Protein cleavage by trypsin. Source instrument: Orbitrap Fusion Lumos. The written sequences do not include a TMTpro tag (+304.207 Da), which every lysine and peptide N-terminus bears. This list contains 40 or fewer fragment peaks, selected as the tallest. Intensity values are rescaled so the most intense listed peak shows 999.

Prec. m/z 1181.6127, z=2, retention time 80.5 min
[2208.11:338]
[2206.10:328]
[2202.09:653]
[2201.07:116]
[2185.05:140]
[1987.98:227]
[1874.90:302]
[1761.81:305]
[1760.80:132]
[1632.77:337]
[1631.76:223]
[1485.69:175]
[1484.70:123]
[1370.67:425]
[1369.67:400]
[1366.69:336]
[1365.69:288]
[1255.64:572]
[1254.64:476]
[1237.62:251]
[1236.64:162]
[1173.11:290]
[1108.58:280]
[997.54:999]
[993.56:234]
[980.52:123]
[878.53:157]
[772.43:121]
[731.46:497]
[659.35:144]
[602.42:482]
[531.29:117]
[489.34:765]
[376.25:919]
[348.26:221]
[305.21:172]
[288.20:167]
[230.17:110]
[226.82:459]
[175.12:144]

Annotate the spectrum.
175.12 y1, 288.20 y2, 305.21 cleaved tag, 348.26 a1, 376.25 b1, 489.34 b2, 531.29 y4, 602.42 b3, 659.35 y5, 731.46 b4, 772.43 y6, 878.53 b5, 980.52 y8-NH3, 993.56 b6, 997.54 y8, 1108.58 b7, 1173.11 precursor-NH3^2, 1236.64 b8, 1237.62 y10-NH3, 1254.64 y10, 1255.64 y10 isotope, 1365.69 b9, 1366.69 b9 isotope, 1369.67 y11, 1370.67 y11 isotope, 1484.70 y12, 1485.69 y12 isotope, 1631.76 y13, 1632.77 y13 isotope, 1760.80 y14

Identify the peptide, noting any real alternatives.
ALLEFDDQEPQLQNEIR [0.99]

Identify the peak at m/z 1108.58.
Identity of m/z 1108.58: b7 - the first 7 residues (ALLEFDD), charge 1+.

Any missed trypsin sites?
No site was missed.

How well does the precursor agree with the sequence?
The expected m/z is 1181.6141, making the error -1.2 ppm.